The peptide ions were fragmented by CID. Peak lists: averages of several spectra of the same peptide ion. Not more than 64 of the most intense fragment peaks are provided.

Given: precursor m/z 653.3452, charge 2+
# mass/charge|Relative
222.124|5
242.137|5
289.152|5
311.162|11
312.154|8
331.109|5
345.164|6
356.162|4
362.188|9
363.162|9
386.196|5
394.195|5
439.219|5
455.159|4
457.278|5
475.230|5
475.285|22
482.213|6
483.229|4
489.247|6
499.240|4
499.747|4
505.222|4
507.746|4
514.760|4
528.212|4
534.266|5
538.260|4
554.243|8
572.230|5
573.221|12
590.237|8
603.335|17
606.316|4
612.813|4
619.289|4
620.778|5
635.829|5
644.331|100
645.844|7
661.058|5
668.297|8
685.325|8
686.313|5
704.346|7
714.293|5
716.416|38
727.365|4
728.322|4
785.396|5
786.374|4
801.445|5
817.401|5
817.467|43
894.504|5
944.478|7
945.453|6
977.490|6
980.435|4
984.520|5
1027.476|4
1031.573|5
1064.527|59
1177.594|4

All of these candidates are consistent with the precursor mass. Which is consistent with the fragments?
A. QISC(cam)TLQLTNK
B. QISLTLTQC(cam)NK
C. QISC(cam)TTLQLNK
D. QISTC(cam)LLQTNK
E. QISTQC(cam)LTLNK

A, i.e. QISC(cam)TLQLTNK. Matching the b and y ions to the spectrum gives 10 for A, 4 for B, 7 for C, 8 for D and 5 for E.

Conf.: confident
Peaks accounted for: b2+ 242.137 | b3-H2O+ 311.162 | b3-NH3+ 312.154 | y3-NH3+ 345.164 | y3+ 362.188 | y4-H2O+ 457.278 | y4+ 475.285 | y8++ 489.247 | b5-H2O+ 572.230 | b5-NH3+ 573.221 | b5+ 590.237 | y5+ 603.335 | precursor-H2O++ 644.331 | b6-H2O+ 685.325 | b6-NH3+ 686.313 | y6+ 716.416 | y7+ 817.467 | b8+ 944.478 | y8+ 977.490 | b9-H2O+ 1027.476 | y9+ 1064.527 | y10+ 1177.594